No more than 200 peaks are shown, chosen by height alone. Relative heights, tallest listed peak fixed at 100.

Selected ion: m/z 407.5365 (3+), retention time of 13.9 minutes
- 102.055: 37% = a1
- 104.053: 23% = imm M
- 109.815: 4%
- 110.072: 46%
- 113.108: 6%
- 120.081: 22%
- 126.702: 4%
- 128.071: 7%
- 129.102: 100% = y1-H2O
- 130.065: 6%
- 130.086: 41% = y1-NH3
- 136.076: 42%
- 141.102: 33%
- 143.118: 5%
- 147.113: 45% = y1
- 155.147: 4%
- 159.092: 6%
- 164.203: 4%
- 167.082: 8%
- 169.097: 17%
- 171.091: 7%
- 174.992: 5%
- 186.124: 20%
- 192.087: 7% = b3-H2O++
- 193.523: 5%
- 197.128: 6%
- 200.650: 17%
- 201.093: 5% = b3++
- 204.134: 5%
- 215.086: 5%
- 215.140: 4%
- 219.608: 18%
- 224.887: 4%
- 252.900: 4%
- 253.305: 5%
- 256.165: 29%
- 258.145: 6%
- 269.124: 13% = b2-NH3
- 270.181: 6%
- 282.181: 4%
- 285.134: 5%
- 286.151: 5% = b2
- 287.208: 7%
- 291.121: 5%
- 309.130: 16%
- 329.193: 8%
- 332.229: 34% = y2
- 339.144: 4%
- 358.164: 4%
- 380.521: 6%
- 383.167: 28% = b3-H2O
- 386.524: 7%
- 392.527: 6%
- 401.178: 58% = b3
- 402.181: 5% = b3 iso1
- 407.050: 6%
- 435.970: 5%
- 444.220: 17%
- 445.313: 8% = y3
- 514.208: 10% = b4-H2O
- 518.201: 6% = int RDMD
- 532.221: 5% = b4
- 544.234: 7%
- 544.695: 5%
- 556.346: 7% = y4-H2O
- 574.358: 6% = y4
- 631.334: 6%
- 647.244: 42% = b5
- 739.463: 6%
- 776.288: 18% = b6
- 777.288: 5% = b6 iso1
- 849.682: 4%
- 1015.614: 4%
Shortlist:
  ERDMDELK(+57.02)K | leaning, 75%

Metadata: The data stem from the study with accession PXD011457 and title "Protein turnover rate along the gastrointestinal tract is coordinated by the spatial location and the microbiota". Origin (species): Mus musculus. Conditions of this sample: fraction: SAX fraction pH 3. The protein sample was treated with trypsin for digestion. These are HCD spectra.